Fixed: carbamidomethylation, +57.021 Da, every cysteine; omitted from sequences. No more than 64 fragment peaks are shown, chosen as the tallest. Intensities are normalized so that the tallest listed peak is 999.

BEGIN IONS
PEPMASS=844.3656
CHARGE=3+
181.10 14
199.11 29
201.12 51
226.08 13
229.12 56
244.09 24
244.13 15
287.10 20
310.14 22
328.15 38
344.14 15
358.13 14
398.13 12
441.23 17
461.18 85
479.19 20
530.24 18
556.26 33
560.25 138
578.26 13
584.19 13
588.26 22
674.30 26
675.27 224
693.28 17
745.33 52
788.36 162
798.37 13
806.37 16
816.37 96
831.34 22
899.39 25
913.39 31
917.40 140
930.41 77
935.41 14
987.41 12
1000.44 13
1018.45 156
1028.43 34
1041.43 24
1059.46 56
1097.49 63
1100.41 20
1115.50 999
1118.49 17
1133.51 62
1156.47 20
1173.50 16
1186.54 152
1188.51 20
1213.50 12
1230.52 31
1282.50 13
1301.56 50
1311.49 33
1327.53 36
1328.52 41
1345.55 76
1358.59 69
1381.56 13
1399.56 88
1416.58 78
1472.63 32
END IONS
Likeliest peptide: VEDKSDAANENGDAPTEIDVN(-17.03)GCK
Match confidence: 0.75
Also possible: something unlisted - 0.25
Measured neutral mass: 2530.075 Da
Assignments:
| m/z | ion |
|---|---|
| 461.18 | y4 |
| 560.25 | y5 |
| 675.27 | y6 |
| 788.36 | y7 |
| 917.40 | y8 |
| 1018.45 | y9 |
| 1115.50 | y10 |
| 1186.54 | y11 |
| 1301.56 | y12 |
| 1358.59 | y13 |
| 1472.63 | y14 |
| 229.12 | b2 |
| 344.14 | b3 |
| 674.30 | b6 |
| 745.33 | b7 |
| 816.37 | b8 |
| 930.41 | b9 |
| 1059.46 | b10 |
| 1173.50 | b11 |
| 1230.52 | b12 |
| 1345.55 | b13 |
| 1416.58 | b14 |
| 899.39 | y8-H2O |
| 1000.44 | y9-H2O |
| 1097.49 | y10-H2O |
| 798.37 | b8-H2O |
| 913.39 | b9-NH3 |
| 1156.47 | b11-NH3 |
| 1213.50 | b12-NH3 |
| 1327.53 | b13-H2O |
| 1328.52 | b13-NH3 |
| 1399.56 | b14-NH3 |
| 201.12 | a2 |
| 181.10 | int. PT-H2O |
| 199.11 | int. PT |
| 226.08 | int. NE-H2O |
| 244.09 | int. NE |
| 244.13 | int. DK |
| 287.10 | int. NGD |
| 310.14 | int. PTE-H2O |
| 328.15 | int. PTE |
| 358.13 | int. NEN |
| 441.23 | int. PTEI |
| 556.26 | int. PTEID |

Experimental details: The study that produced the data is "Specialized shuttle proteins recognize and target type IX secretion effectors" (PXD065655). The analysed material came from Flavobacterium johnsoniae. The sample: strain: CJ1827 (streptomycin-resistant derivative of ATCC 17061); material: cell lysate; medium: Casitone Yeast Extract (CYE); extract: anti-GFP co-immunoprecipitation after DSSO cross-linking. For digestion, trypsin was used. What were the spectra measured on? Q Exactive Plus. Fragment peaks have been charge-reduced to 1+ wherever their charge could be determined.